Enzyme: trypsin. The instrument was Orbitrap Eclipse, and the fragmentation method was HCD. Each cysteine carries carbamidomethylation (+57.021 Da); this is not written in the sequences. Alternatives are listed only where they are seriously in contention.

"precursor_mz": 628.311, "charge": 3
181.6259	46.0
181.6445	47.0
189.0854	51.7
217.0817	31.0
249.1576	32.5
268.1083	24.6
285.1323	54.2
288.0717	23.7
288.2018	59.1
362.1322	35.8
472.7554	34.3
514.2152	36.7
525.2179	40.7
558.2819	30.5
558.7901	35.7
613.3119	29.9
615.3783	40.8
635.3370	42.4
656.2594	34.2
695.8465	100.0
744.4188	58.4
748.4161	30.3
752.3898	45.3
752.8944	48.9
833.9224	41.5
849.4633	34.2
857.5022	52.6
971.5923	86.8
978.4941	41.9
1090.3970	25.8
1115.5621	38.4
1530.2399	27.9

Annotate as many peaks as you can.
a2: 189.09
b2: 217.08
b3-H2O: 362.13
y10^2: 558.28
y11-H2O^2: 613.31
y6: 635.34
y12^2: 695.85
y7: 748.42
y13^2: 752.39
y13^2 iso1: 752.89
y14^2: 833.92
y8: 849.46
y9: 978.49
y10: 1115.56

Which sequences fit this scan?
- DTYIFQHETLSSLNSK [confident, 99%]

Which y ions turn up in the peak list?
y6, y7, y8, y9, y10, y12, y13 and y14.

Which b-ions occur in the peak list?
b2.

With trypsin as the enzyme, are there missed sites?
None were missed.